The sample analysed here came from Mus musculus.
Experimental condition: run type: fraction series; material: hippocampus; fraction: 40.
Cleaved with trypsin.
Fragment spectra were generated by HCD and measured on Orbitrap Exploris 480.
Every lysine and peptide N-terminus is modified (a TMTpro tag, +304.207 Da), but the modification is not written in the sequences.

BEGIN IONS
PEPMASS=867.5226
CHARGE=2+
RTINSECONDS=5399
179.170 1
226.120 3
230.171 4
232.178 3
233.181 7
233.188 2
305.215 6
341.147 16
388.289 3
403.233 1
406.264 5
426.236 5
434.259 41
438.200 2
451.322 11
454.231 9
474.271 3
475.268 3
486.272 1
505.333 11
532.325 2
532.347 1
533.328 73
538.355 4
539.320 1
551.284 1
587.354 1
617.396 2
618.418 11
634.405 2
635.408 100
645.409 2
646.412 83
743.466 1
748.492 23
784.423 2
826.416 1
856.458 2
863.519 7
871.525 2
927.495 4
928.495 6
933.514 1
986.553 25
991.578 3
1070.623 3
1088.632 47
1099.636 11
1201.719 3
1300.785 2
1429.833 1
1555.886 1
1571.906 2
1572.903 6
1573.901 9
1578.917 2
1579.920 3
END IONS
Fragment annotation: [(451.322, "y1+"), (538.355, "y2+"), (635.408, "y3+"), (748.492, "y4+"), (863.519, "y5+"), (991.578, "y6+"), (1088.632, "y7+"), (1201.719, "y8+"), (1300.785, "y9+"), (434.259, "b1+"), (533.328, "b2+"), (646.412, "b3+"), (743.466, "b4+"), (871.525, "b5+"), (986.553, "b6+"), (1099.636, "b7+"), (617.396, "y3-H2O+"), (1070.623, "y7-H2O+"), (406.264, "a1+"), (505.333, "a2+"), (618.418, "a3+"), (226.120, "int. PQ"), (341.147, "int. PQD"), (454.231, "int. IPQD"), (551.284, "int. PQDIP"), (305.215, "intact tag")]
Sequences that fit: {"EVIPQDIPSK": "99%"}
Elemental formula: C66[13C]14H134N14[15N]4O23
Precursor mass error: +5.0 ppm
Intensity explained: 86%
Bonds covered: 9 of 9
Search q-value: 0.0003
Source protein: Protein piccolo (Pclo, Q9QYX7)
Species: Mus musculus
Precursor neutral mass: 1733.031 Da
Residues whose order the peaks leave open: none